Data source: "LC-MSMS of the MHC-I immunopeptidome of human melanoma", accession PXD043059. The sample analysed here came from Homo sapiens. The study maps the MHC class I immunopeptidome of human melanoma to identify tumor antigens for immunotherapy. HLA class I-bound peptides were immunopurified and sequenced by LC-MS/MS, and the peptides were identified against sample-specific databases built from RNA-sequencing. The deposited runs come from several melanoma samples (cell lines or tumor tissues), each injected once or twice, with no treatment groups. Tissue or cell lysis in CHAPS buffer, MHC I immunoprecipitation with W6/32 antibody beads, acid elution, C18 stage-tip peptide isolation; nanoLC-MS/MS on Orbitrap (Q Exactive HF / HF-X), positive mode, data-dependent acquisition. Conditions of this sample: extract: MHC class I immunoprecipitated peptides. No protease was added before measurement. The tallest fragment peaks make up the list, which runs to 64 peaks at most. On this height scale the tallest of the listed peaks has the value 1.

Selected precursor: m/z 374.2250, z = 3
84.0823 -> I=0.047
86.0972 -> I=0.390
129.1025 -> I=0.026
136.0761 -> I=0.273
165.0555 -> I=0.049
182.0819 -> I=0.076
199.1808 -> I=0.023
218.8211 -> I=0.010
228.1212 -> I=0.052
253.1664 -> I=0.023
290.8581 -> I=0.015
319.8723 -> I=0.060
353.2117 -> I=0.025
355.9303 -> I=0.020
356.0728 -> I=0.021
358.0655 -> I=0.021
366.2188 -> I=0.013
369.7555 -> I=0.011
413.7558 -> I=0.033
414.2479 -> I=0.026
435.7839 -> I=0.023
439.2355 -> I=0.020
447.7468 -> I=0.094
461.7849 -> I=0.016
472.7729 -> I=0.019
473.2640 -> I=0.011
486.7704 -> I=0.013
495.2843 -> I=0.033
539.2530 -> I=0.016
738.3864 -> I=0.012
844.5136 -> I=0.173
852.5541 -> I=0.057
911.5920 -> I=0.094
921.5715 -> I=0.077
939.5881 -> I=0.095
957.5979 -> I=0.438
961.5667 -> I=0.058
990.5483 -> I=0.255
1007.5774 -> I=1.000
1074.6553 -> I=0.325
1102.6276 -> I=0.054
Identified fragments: 86.0972 imm(L/I) | 136.0761 imm(Y) | 182.0819 y1 | 199.1808 a2 | 369.7555 b6++ | 439.2355 y7-NH3++ | 447.7468 y7++ | 461.7849 b8-NH3++ | 495.2843 y8-H2O++ | 539.2530 y4 | 738.3864 y6 | 852.5541 b7 | 911.5920 a8 | 921.5715 b8-H2O | 939.5881 b8 | 990.5483 y8-NH3 | 1007.5774 y8
ID: LLRAKRNSY (99%)
Chemical formula: C49H85N17O13; Calculated mass: 1119.6513 Da; Precursor error: +1.7 ppm; Explained intensity: 62%; Protein match: Ras-responsive element-binding protein 1 (RREB1, Q92766); Protein's organism: Homo sapiens; Measured neutral mass: 1119.653 Da; Residues the ladder does not order: A4-K5